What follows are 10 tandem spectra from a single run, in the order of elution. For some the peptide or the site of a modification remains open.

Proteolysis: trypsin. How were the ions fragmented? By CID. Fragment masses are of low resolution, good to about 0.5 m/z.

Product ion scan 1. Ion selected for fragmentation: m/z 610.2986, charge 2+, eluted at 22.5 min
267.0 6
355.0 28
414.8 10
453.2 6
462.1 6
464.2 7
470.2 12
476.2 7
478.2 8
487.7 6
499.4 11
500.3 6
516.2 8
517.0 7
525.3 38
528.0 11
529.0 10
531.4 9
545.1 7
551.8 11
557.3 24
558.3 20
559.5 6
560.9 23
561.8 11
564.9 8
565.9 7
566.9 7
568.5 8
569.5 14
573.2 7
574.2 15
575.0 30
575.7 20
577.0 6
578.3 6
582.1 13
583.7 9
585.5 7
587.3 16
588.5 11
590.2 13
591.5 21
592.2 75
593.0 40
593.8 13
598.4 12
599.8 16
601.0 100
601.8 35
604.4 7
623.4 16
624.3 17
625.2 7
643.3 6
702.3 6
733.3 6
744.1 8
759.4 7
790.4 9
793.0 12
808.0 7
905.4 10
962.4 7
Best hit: VASGN[Deamidated]GEQTLSR
Estimated confidence: 0.98
Runners-up: n/a
Explained peaks: 476.2 y4, 604.4 y5, 733.3 y6, 790.4 y7, 905.4 y8, 453.2 y8^2, 962.4 y9, 525.3 y10^2, 560.9 y11^2, 744.1 b8, 587.3 y5-17, 470.2 b6-17, 598.4 b7-18, 601.0 precursor-18^2

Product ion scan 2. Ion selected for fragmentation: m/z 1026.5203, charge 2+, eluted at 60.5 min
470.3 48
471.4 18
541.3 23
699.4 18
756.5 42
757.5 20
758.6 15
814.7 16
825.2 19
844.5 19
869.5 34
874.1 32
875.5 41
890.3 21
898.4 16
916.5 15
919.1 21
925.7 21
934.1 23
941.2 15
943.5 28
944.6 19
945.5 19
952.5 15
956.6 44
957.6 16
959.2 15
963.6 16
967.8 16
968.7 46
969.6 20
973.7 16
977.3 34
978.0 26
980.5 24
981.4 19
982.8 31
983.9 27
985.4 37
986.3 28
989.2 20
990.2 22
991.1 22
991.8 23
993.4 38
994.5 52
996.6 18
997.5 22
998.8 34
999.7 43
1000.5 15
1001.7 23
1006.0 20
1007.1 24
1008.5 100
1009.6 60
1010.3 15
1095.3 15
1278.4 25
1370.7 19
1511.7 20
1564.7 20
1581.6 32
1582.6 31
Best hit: STISEYDNNASLGSAAPLLK as its M+1 isotope
Estimated confidence: 0.90
Runners-up: n/a
Explained peaks: 470.3 y4, 541.3 y5, 699.4 y7, 756.5 y8, 869.5 y9, 956.6 y10, 1370.7 y14, 875.5 y17^2, 982.8 y19^2, 1095.3 b10, 1581.6 b16, 1564.7 b16-17, 471.4 y4+i, 757.5 y8+i, 957.6 y10+i, 1582.6 b16+i

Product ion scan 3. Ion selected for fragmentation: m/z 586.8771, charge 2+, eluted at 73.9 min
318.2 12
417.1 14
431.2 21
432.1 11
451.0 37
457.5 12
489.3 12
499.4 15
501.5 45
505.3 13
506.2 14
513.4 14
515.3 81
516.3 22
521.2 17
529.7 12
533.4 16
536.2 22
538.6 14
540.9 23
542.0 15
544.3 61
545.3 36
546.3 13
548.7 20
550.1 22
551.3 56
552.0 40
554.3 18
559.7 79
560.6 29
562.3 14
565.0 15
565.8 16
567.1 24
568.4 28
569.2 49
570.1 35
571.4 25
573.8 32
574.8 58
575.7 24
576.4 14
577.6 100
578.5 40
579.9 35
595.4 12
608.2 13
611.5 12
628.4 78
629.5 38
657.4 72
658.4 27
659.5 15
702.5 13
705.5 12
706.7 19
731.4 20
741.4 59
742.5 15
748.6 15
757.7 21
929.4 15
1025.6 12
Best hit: AVFLLLPSALK as its M+1 isotope
Estimated confidence: 0.99
Runners-up: n/a
Explained peaks: 515.3 y5, 628.4 y6, 741.4 y7, 501.5 y9^2, 551.3 y10^2, 318.2 b3, 431.2 b4, 544.3 b5, 657.4 b6, 1025.6 b10, 577.6 precursor-18^2, 516.3 y5+i, 629.5 y6+i, 658.4 b6+i, 742.5 y7+i

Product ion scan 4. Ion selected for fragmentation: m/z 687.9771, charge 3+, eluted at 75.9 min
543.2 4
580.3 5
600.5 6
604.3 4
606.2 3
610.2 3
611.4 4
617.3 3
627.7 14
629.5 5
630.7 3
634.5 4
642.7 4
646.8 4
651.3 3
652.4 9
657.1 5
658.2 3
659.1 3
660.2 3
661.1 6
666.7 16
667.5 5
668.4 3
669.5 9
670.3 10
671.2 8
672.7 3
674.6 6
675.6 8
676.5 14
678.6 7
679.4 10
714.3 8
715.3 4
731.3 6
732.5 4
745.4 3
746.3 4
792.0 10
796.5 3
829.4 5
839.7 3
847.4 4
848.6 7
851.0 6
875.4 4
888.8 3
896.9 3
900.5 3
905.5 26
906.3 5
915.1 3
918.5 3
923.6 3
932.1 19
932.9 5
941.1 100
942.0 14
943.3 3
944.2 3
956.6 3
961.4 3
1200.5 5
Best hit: SAGQLEQEIEDMGGHLNAY
Estimated confidence: 0.99
Runners-up: n/a
Explained peaks: 617.3 y5, 731.3 y7, 956.6 b9, 1200.5 b11, 792.0 b15^2, 905.5 b17^2, 941.1 b18^2, 932.1 b18-18^2

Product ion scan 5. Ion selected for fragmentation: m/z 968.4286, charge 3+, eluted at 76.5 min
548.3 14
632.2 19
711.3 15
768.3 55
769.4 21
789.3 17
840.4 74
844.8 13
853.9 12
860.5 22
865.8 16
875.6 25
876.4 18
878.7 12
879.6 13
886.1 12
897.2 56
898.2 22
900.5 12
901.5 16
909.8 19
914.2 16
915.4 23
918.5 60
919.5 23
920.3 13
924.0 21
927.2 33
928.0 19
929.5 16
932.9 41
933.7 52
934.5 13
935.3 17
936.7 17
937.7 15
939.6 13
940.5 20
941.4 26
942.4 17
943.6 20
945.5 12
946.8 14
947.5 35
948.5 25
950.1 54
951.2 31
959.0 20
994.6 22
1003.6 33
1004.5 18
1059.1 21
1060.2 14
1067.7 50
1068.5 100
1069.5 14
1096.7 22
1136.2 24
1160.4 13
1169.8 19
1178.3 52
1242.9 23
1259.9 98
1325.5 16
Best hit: RTESSAPIFNMDDIEEGIEGYEDER as its M+1 isotope
Estimated confidence: 0.90
Runners-up: n/a
Explained peaks: 548.3 y4, 711.3 y5, 768.3 y6, 897.2 y7, 1325.5 y11, 900.5 y15^2, 1136.2 y19^2, 632.2 b6, 789.3 b14^2, 853.9 b15^2, 918.5 b16^2, 946.8 b17^2, 1003.6 b18^2, 1096.7 b20^2, 1178.3 b21^2, 1242.9 b22^2, 1059.1 b19-18^2, 1067.7 y9 or b19^2, 769.4 y6+i, 898.2 y7+i

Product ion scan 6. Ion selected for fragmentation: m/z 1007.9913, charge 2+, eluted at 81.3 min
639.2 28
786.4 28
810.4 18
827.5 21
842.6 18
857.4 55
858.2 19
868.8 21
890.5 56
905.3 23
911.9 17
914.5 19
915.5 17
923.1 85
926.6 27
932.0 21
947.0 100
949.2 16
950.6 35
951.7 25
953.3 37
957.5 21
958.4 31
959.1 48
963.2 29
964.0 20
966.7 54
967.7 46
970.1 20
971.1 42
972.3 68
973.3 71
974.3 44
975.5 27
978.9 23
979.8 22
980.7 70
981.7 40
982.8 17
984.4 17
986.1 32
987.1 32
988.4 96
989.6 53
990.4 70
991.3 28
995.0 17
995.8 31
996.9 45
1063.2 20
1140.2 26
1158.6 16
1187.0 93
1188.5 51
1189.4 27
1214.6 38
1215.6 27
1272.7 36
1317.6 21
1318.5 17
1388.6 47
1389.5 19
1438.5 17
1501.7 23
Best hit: VAIN[Deamidated]DIAESIMAFNTNYK
Estimated confidence: 0.95
Runners-up: n/a
Explained peaks: 639.2 y5, 786.4 y6, 857.4 y7, 988.4 y8, 1188.5 y10, 1317.6 y11, 1388.6 y12, 1501.7 y13, 923.1 y16^2, 958.4 y17^2, 827.5 b8, 914.5 b9, 1158.6 b11, 810.4 b8-17, 858.2 y7+i, 989.6 y8+i, 1189.4 y10+i, 1318.5 y11+i, 1389.5 y12+i

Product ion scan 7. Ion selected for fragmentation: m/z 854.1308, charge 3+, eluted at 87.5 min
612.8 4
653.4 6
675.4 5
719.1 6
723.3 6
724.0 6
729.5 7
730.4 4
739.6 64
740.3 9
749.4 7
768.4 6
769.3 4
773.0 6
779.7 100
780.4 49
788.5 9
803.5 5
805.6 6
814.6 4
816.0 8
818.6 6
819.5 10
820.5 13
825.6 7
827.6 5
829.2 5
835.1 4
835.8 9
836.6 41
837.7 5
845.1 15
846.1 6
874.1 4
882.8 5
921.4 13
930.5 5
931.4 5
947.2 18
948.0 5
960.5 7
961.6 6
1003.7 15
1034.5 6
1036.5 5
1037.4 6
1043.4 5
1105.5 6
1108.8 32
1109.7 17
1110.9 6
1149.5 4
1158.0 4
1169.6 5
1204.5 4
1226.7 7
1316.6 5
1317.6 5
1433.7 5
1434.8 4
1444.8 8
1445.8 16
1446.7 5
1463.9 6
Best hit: EDVPLLEEVVVLPGAGHFIQLER as its M+1 isotope
Estimated confidence: 0.75
Runners-up: another sequence or form (confidence 0.25)
Explained peaks: 805.6 y6, 719.1 y13^2, 947.2 y17^2, 1003.7 y18^2, 1108.8 y20^2, 739.6 y20^3, 780.4 b15^2, 788.5 y6-17, 1105.5 b10-18

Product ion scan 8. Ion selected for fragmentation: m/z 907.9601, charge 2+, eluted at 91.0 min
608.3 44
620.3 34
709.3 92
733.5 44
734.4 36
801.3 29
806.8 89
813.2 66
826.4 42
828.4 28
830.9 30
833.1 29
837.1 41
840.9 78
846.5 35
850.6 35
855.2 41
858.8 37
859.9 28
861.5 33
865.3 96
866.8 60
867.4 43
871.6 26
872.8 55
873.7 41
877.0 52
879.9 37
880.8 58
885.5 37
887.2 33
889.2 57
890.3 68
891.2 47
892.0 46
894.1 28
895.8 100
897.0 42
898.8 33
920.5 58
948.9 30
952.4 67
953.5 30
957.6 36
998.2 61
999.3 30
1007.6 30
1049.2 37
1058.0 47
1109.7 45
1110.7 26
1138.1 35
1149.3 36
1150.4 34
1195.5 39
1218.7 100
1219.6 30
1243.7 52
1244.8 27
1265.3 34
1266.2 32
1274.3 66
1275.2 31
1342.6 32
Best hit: STVTYIDDWIVQFAR as its M+1 isotope
Estimated confidence: 0.40
Runners-up: another sequence or form (confidence 0.60)
Explained peaks: 620.3 y5, 733.5 y6, 1149.3 y9, 898.8 precursor-18^2

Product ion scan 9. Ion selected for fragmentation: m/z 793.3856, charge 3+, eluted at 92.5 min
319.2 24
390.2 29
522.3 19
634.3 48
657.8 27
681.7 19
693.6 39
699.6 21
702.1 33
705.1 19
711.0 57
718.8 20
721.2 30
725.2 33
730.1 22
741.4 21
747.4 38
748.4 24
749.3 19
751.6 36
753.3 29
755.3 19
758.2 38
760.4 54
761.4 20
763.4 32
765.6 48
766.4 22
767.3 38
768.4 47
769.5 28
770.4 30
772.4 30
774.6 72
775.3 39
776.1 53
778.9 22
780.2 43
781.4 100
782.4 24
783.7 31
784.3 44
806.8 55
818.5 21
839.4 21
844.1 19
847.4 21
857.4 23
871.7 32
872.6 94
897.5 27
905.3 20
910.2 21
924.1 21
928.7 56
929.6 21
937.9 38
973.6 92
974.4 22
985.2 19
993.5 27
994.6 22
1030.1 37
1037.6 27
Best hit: GFGFITYAAEEQASSAIMALDGK as its M+1 isotope
Estimated confidence: 0.90
Runners-up: n/a
Explained peaks: 319.2 y3, 634.3 y6, 747.4 y7, 818.5 y8, 905.3 y9, 725.2 y14^2, 928.7 y18^2, 985.2 y19^2, 522.3 b5, 857.4 b8, 657.8 b12^2, 693.6 b13^2, 780.2 b15^2, 872.6 b17^2, 937.9 b18^2, 973.6 b19^2, 1030.1 b20^2, 839.4 b8-18, 748.4 y7+i

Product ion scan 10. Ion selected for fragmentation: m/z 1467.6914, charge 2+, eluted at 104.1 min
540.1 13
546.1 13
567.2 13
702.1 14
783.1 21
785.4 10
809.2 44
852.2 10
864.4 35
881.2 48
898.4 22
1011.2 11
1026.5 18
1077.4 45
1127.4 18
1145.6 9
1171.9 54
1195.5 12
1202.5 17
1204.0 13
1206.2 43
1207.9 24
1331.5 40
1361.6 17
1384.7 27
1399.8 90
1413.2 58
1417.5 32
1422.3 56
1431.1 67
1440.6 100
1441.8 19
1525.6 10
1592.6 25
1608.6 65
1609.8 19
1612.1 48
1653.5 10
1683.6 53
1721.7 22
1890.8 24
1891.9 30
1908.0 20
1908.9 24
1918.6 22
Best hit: IEDAVDAAIQWLDANQLGEVDEFEDK as its M+1 isotope
Estimated confidence: 0.90
Runners-up: n/a
Explained peaks: 881.2 y7, 1608.6 y14, 1721.7 y15, 1204.0 y21^2, 785.4 b8, 898.4 b9, 1026.5 b10, 1440.6 b13, 852.2 y15-18^2, 1890.8 y16-17, 1195.5 b11-17, 1441.8 b13+i, 1609.8 y14+i, 1891.9 y16-17+i